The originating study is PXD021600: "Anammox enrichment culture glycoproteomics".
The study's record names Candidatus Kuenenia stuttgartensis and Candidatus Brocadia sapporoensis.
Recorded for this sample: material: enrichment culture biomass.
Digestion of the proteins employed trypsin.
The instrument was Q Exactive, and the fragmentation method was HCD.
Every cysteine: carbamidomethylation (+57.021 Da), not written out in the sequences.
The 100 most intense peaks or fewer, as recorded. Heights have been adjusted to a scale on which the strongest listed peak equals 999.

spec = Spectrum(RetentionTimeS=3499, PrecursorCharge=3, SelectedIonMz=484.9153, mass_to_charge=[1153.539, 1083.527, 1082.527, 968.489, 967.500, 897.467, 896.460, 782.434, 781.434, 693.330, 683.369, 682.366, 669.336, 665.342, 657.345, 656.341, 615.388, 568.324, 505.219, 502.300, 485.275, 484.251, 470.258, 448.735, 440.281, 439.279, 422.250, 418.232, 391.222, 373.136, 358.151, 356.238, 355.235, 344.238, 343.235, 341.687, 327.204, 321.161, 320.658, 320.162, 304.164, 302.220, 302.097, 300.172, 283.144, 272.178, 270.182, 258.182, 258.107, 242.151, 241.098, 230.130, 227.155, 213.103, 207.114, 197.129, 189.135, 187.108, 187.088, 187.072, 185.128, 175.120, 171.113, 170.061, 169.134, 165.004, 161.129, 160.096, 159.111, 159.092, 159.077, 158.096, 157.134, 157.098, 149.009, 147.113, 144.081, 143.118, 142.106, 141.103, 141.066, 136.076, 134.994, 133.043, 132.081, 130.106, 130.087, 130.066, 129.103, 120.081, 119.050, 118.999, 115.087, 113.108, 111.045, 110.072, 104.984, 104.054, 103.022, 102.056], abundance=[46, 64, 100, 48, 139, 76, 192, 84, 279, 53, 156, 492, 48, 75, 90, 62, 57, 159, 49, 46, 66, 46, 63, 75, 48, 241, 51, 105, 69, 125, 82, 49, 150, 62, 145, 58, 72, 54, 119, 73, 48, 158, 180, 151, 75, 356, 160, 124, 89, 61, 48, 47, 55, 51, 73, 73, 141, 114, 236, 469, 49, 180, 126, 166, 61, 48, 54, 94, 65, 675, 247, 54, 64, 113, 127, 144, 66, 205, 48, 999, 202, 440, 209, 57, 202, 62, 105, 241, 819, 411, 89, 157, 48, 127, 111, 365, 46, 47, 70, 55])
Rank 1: LWADADVNEHLR[+14.0157] (high)
PTMs: methylation on R12; Chemical formula: C64H97N19O20; Theoretical neutral mass: 1451.7157 Da; Precursor error: +5.7 ppm; Share of listed intensity explained: 33%; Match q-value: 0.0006; Measured neutral mass: 1451.724 Da
Fragment annotation: 189.135 = y1, 302.220 = y2, 439.279 = y3, 568.324 = y4, 682.366 = y5, 341.687 = y5 2+, 781.434 = y6, 391.222 = y6 2+, 896.460 = y7, 448.735 = y7 2+, 967.500 = y8, 1082.527 = y9, 300.172 = b2, 422.250 = y3-NH3, 665.342 = y5-NH3, 272.178 = a2, 302.097 = internal DAD, 373.136 = internal ADAD, 102.056 = imm(E), 110.072 = imm(H), 159.092 = imm(W), 160.096 = imm(W) M+1, 440.281 = y3 M+1, 683.369 = y5 M+1, 782.434 = y6 M+1, 897.467 = y7 M+1, 1083.527 = y9 M+1